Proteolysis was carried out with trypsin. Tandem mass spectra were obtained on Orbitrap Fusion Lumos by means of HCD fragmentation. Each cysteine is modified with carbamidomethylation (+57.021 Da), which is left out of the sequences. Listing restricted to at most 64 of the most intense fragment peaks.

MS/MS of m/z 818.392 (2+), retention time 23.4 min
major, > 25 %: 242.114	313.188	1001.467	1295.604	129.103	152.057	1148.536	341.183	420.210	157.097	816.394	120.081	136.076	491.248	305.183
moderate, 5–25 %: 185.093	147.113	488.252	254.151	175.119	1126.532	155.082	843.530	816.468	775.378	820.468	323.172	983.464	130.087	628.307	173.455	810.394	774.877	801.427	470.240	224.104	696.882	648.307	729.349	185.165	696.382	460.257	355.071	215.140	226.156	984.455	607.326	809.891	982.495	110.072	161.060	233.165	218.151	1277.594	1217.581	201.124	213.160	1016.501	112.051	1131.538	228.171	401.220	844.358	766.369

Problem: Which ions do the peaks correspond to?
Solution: y1 +K = 147.113 | y3 +GT = 305.183 | y4 +N[Deamidated] = 420.210 | y5 +A = 491.248 | y6 +H = 628.307 | y7 +T = 729.349 | y8 +S = 816.394 | y10 +GQ = 1001.467 | y11 +F = 1148.536 | y12 +F = 1295.604 | y12²⁺ = 648.307 | y15²⁺ +PGV = 774.877 | b2 +SP = 185.093 | b3 +G = 242.114 | b4 +V = 341.183 | b5 +F = 488.252 | y1-H2O = 129.103 | y1-NH3 = 130.087 | y10-H2O = 983.464 | y12-H2O = 1277.594 | y15-NH3²⁺ = 766.369 | b3-H2O = 224.104 | b4-H2O = 323.172 | b5-H2O = 470.240 | a2 = 157.097 | a4 = 313.188 | a5 = 460.257 | int(PG) = 155.082 | int(PGV) = 254.151 | int(PGVF) = 401.220 | imm(H) = 110.072 | imm(F) = 120.081 | y15²⁺ iso1 = 775.378

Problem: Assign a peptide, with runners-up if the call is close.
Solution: SPGVFFGQSTHAN[Deamidated]GTK
Estimated probability: 0.98

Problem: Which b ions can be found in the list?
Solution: b2, b3, b4 and b5.

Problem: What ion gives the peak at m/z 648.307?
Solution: m/z 648.307, ion y12²⁺, the last 12 residues (FFGQSTHANGTK), charge 2+.

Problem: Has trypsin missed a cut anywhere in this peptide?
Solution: No missed sites.